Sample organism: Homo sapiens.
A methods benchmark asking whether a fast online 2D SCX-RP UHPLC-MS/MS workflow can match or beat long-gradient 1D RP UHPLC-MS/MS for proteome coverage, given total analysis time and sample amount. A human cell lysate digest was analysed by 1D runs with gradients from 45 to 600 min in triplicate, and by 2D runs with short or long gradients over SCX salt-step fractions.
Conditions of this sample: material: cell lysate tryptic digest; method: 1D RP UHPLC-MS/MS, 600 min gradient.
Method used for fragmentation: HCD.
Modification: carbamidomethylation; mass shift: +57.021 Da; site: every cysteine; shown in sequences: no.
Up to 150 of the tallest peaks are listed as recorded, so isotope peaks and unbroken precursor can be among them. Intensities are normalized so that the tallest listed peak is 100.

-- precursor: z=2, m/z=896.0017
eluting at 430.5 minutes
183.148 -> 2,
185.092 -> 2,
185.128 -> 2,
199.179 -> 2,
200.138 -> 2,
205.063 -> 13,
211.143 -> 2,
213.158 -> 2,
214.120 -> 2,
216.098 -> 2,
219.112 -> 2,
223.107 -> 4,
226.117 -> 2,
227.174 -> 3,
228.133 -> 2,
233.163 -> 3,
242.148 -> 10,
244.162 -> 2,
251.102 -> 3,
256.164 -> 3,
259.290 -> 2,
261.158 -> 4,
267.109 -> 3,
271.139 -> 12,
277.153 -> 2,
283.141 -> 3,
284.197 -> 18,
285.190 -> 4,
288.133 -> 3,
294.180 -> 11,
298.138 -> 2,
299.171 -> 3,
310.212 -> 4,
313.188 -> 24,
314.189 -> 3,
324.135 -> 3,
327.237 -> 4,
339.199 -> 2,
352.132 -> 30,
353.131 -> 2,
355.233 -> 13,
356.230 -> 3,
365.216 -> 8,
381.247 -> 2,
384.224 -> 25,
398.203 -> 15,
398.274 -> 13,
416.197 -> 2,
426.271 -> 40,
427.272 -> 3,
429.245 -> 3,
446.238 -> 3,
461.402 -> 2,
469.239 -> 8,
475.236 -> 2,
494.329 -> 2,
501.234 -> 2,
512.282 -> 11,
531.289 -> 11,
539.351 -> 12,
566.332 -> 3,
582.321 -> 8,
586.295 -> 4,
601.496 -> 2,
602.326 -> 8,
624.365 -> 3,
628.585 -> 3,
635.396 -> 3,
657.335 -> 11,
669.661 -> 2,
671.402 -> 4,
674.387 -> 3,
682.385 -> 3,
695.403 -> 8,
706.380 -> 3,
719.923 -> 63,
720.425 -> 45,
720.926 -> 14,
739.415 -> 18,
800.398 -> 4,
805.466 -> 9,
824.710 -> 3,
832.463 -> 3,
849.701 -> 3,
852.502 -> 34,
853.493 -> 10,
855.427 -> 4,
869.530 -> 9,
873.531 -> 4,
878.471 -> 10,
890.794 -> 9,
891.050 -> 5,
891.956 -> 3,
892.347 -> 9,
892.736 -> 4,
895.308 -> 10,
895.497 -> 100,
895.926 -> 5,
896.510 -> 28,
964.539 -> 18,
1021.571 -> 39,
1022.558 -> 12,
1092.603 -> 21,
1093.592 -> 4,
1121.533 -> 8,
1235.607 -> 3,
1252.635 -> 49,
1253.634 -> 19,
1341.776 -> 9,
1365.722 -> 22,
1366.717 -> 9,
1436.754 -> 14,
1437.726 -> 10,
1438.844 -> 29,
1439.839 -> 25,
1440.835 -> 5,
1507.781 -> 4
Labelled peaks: y3 = 398.203, y4 = 469.239, y5 = 582.321, y6 = 695.403, y9 = 964.539, y10 = 1021.571, y11 = 1092.603, y12 = 1252.635, y13 = 1365.722, y14 = 1436.754, y15 = 1507.781, b3 = 284.197, b4 = 355.233, b5 = 426.271, b6 = 539.351, a4 = 327.237, a5 = 398.274, AGP internal = 226.117, IAA internal = 256.164, AAIC internal = 416.197, b5 13C = 427.272, y12 13C = 1253.634, y13 13C = 1366.717
Sequences that fit:
1. GLIAAICAGPTALLAHEI (confidence 99%)
Molecular formula: C80H135N21O23S | Share of listed intensity explained: 30% | Backbone bonds with an ion: 11 of 17 | Neutral mass: 1789.989 Da